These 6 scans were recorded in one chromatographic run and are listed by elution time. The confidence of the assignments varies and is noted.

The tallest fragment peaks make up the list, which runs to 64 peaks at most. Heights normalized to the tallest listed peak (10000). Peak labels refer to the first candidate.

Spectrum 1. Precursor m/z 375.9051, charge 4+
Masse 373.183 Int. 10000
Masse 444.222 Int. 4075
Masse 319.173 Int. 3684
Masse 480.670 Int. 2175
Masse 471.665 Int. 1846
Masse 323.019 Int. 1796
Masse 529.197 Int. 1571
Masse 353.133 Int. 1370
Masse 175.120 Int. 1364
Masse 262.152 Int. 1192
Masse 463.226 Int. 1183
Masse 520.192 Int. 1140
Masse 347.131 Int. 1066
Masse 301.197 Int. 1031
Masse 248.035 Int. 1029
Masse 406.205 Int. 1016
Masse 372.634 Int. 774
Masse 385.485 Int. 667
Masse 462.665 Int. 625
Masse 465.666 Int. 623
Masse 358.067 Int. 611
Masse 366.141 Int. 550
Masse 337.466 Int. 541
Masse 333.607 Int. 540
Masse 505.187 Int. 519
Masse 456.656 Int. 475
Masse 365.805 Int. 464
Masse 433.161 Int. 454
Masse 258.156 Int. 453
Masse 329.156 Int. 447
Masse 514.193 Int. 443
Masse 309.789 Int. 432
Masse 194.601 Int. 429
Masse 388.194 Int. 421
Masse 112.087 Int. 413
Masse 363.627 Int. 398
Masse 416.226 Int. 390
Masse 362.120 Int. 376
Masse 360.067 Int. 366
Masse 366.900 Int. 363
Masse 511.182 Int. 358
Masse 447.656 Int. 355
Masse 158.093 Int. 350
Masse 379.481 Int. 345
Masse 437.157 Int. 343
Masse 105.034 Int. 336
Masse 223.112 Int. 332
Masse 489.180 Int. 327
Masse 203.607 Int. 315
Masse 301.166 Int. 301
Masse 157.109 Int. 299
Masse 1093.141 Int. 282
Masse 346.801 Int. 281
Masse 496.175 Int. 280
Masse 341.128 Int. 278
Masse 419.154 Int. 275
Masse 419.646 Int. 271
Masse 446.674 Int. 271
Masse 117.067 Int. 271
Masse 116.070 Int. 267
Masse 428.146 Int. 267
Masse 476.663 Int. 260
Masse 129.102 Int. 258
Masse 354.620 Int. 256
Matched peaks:
ion	m/z
b3+	373.183
b4+	444.222
y3+	319.173
y10++	480.670
y10-H2O++	471.665
y11++	529.197
y1+	175.120
y2+	262.152
y5+	463.226
y11-H2O++	520.192
y4+	406.205
y8++	372.634
b2+	258.156
y4-H2O++	194.601
y4-H2O+	388.194
imm R-NH3	112.087
y8-H2O++	363.627
a4+	416.226
b10-NH3++	511.182
y1-NH3+	158.093
y9++	437.157
y5-H2O++	223.112
y4++	203.607
y3-H2O+	301.166
y1-H2O+	157.109
y9-H2O++	428.146
Leading candidate: RTDAPSEGGEGSGSR with a calcium ion in place of two protons (+37.947 Da) (unlocalised) (confidence 0.90)

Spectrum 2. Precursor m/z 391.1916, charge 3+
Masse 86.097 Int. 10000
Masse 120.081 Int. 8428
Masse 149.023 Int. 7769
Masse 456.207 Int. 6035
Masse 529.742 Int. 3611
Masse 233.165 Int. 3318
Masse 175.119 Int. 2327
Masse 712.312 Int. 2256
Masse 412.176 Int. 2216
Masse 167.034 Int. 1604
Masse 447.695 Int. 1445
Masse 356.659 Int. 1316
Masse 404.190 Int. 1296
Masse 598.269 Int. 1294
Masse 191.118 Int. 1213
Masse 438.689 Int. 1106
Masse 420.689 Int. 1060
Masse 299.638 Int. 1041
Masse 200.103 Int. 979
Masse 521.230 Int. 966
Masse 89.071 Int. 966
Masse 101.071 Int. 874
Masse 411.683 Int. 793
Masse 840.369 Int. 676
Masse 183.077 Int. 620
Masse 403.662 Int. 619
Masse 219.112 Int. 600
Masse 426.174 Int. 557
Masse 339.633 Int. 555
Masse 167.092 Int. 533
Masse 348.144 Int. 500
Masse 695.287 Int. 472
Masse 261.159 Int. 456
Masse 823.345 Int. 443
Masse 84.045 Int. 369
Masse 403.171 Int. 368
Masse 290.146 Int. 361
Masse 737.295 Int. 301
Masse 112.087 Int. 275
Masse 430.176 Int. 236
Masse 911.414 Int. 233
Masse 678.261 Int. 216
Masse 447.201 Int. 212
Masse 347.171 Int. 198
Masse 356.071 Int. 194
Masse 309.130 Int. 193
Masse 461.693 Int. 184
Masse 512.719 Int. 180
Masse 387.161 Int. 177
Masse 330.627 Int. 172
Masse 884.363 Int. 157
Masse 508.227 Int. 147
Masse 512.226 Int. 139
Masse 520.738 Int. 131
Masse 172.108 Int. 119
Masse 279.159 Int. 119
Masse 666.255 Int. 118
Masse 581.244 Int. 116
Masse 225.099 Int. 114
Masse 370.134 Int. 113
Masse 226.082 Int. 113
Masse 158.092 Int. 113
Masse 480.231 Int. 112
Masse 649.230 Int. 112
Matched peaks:
ion	m/z
imm L/I	86.097
imm F	120.081
y7++	456.207
y8++	529.742
a2+	233.165
y1+	175.119
y5+	712.312
y6-NH3++	412.176
y7-NH3++	447.695
y5++	356.659
y3+	404.190
y4+	598.269
FA-CO internal	191.118
y6++	420.689
y4++	299.638
AQ internal	200.103
y8-NH3++	521.230
imm Q	101.071
y6-H2O++	411.683
y6+	840.369
FA internal	219.112
y5-NH3++	348.144
y5-NH3+	695.287
b2+	261.159
y6-NH3+	823.345
imm Q-NH3	84.045
y2+	290.146
imm R-NH3	112.087
y7+	911.414
y7-H2O++	447.201
FAQ internal	347.171
NH(cam) internal	309.130
y3-NH3+	387.161
AQNH(cam) internal	508.227
y8-H2O++	520.738
AQ-CO internal	172.108
y4-NH3+	581.244
y1-NH3+	158.092
Leading candidate: LFAQNH(cam)NDR (confidence 0.75)

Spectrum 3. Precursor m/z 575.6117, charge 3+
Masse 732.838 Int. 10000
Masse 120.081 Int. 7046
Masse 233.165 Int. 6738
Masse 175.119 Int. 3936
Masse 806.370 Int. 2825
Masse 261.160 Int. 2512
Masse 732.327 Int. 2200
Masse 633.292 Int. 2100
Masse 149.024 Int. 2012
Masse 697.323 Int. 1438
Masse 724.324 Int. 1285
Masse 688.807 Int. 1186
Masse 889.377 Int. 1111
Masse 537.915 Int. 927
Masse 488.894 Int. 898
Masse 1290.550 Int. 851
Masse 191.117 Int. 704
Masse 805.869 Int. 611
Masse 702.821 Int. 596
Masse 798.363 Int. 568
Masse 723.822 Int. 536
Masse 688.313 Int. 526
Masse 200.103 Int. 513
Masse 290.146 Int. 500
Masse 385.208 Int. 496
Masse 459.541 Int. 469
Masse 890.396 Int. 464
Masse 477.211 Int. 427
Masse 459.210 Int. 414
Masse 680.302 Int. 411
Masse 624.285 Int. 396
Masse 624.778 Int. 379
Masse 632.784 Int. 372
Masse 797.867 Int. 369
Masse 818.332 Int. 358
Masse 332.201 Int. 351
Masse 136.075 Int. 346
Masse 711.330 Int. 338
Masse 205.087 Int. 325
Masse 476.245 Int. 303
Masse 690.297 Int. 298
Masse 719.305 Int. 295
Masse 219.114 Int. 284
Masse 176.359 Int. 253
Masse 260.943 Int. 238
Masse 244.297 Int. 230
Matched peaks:
ion	m/z
y12++	732.838
imm F	120.081
a2+	233.165
y1+	175.119
y13++	806.370
b2+	261.160
y10++	633.292
y11++	697.323
y12-NH3++	724.324
y11-NH3++	688.807
y13+++	537.915
y12+++	488.894
FA-CO internal	191.117
y13-NH3++ isotope	798.363
y12-H2O++	723.822
y11-H2O++	688.313
AQ internal	200.103
y2+	290.146
y6++	385.208
y10-H2O++	624.285
y10-NH3++	624.778
y13-NH3++	797.867
b3+	332.201
y4+	476.245
FA internal	219.114
Leading candidate: LFAQNH(ox)NDRHSVDR (confidence 0.65); or LFAQNHNDRH(ox)SVDR (confidence 0.05)
Positional isomers that this scan does not fully resolve.

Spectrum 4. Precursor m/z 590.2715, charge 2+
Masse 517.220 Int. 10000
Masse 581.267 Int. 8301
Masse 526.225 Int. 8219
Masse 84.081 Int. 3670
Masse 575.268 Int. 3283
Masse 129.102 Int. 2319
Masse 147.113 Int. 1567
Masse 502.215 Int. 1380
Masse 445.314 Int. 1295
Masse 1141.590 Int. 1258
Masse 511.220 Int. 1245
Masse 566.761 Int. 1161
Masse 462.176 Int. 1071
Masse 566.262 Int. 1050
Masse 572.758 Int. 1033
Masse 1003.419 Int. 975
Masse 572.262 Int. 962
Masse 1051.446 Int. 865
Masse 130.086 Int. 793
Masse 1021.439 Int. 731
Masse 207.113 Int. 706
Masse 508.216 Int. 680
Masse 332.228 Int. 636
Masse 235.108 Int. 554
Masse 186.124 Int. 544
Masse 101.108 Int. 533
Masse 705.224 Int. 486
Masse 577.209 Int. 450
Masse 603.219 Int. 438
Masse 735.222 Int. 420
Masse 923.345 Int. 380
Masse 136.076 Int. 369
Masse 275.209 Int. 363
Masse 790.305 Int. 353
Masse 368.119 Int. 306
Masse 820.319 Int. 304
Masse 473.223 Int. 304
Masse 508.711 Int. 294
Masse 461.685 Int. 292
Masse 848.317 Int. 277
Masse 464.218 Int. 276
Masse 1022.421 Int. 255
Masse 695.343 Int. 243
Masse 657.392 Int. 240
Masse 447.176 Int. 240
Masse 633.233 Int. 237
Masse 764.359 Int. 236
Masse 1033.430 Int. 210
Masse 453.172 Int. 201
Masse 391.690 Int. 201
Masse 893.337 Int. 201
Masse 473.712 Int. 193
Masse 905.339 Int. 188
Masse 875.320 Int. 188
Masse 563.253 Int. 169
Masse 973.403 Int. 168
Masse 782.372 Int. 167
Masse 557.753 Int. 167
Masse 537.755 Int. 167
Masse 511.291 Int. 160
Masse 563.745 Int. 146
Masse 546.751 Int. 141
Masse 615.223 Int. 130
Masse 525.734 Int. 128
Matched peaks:
ion	m/z
b9++	517.220
parent-H2O++	581.267
imm K-NH3	84.081
y1-H2O+	129.102
y1+	147.113
y4+	445.314
y1-NH3+	130.086
a2+	207.113
b9-H2O++	508.216
y3+	332.228
b2+	235.108
GK internal	186.124
imm K	101.108
b6+	735.222
imm Y	136.076
y2+	275.209
a7+	820.319
y8++	473.223
b9-NH3++	508.711
b7+	848.317
y8-H2O++	464.218
y6+	695.343
y7-H2O+	764.359
b9+	1033.430
y7++	391.690
b8+	905.339
y7+	782.372
y9-H2O++	537.755
y9++	546.751
Leading candidate: SFYSPDIGKK, carrying a calcium ion in place of two protons (+37.947 Da) at an undetermined site (confidence 0.90)

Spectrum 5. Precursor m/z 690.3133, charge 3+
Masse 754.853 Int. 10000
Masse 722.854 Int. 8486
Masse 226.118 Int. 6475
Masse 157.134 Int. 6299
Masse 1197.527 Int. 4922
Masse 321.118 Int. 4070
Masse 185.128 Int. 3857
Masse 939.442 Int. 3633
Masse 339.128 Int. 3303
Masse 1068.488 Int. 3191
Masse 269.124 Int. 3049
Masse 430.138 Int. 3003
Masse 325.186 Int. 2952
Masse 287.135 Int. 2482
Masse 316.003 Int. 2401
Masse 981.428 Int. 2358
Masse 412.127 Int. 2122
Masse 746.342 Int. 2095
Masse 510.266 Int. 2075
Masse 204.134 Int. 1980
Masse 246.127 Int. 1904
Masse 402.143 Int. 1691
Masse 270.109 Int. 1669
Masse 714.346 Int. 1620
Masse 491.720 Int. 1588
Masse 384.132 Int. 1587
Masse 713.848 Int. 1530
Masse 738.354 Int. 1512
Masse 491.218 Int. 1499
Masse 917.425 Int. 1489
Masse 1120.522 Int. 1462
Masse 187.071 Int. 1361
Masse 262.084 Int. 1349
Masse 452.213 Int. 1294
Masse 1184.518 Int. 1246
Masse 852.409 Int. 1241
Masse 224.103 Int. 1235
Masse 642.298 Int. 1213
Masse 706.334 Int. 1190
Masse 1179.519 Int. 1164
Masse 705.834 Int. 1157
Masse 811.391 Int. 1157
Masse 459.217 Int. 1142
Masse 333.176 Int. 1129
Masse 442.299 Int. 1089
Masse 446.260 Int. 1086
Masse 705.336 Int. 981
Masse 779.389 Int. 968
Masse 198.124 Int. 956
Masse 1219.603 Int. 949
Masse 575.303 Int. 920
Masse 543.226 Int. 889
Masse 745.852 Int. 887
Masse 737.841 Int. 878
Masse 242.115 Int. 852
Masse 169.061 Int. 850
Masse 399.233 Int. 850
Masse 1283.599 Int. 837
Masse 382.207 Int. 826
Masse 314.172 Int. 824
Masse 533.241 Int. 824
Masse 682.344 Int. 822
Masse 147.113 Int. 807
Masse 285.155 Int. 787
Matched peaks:
ion	m/z
y12++	754.853
y12-CH4SO++	722.854
b4-H2O+	430.138
PQV internal	325.186
y12-NH3++	746.342
PQVGQ internal	510.266
b3-H2O+	270.109
y9-CH4SO+	1120.522
b2+	187.071
y9+	1184.518
y10++	642.298
y11++	706.334
y13++	811.391
b5-H2O+	543.226
b2-H2O+	169.061
y10+	1283.599
PQVG internal	382.207
y1+	147.113
QVG internal	285.155
Leading candidate: EGTC(cam)LPQVGQWNM(diox)M(ox)NKK (confidence 0.20); or EGTC(cam)LPQVGQW(diox)NM(ox)MNKK (confidence 0.10); or EGTC(cam)LPQVGQW(diox)NMM(ox)NKK (confidence 0.10)
Positional isomers that this scan does not fully resolve.

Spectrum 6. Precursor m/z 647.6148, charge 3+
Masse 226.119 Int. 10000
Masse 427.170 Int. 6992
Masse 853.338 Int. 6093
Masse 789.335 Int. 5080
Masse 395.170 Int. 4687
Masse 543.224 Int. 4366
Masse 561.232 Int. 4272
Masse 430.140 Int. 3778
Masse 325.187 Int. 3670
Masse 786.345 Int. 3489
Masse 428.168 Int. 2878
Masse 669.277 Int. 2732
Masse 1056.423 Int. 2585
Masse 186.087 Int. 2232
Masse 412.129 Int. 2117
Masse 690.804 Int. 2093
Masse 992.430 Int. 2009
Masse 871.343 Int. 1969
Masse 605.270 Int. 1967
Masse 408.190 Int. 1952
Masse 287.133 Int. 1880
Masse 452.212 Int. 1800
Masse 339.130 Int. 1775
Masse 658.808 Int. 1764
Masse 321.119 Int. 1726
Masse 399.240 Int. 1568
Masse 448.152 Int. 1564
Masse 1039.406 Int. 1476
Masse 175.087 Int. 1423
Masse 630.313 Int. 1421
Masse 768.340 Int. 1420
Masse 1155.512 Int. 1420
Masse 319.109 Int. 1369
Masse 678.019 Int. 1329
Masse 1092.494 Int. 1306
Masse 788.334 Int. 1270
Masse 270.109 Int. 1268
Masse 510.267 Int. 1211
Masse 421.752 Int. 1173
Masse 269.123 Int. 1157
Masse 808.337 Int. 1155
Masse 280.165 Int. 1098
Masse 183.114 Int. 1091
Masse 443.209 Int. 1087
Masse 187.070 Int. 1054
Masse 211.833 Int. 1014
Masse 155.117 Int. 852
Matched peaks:
ion	m/z
b5-H2O+	543.224
b5+	561.232
b4-H2O+	430.140
PQV internal	325.187
b7+	786.345
y8+	1056.423
y11++	690.804
y8-CH4SO+	992.430
y6+	871.343
y3+	408.190
y11-CH4SO++	658.808
b4+	448.152
y8-NH3+	1039.406
b7-H2O+	768.340
GTC(cam) internal	319.109
b3-H2O+	270.109
PQVGQ internal	510.267
b2+	187.070
Leading candidate: EGTC(cam)LPQVGQWNM(diox)M(ox)NK (confidence 0.20); or EGTC(cam)LPQVGQW(diox)NMM(ox)NK (confidence 0.20)
Positional isomers that this scan does not fully resolve.

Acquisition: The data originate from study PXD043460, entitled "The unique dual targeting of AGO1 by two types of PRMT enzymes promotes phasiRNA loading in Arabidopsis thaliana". Species of origin: Arabidopsis thaliana. Sample conditions: extract: in-gel trypsin digest. The proteins underwent trypsin digestion. Recorded on Q Exactive.